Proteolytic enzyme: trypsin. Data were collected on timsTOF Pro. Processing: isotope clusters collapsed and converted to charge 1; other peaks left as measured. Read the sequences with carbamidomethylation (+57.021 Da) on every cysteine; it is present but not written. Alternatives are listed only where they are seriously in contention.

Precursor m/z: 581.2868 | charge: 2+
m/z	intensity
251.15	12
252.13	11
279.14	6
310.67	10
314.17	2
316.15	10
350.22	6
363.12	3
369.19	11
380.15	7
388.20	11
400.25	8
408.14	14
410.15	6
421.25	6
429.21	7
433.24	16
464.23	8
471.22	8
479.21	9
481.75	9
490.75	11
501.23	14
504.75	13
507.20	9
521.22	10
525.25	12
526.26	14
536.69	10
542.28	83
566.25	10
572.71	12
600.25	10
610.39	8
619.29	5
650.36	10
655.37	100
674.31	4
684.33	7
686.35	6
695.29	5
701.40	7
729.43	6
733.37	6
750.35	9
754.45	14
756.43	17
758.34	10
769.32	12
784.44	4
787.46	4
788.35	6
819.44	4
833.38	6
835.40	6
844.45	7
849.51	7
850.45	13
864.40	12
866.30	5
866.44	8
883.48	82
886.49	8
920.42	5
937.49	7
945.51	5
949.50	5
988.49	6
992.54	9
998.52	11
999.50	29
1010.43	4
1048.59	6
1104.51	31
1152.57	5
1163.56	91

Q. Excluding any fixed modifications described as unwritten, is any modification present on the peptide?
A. None to report.

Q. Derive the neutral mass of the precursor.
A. Mass (neutral) 1160.559 Da, computed as (m/z − 1.00728) × 2.

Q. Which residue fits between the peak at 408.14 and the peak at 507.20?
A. Delta = 99.06; match: valine (V) (residue mass 99.07).

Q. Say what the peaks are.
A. y4 = 542.28, y5 +L = 655.37, y7 +EV = 883.48, y8 +D = 998.52, b3 +YDE = 408.14, b4 +V = 507.20, y3-NH3 = 388.20, y4-NH3 = 525.25, y7-NH3 = 866.44, y7-H2O(2+) = 433.24, y8-H2O(2+) = 490.75, a3 = 380.15, a4 = 479.21

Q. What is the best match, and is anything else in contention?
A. YDEVLHMVR 99%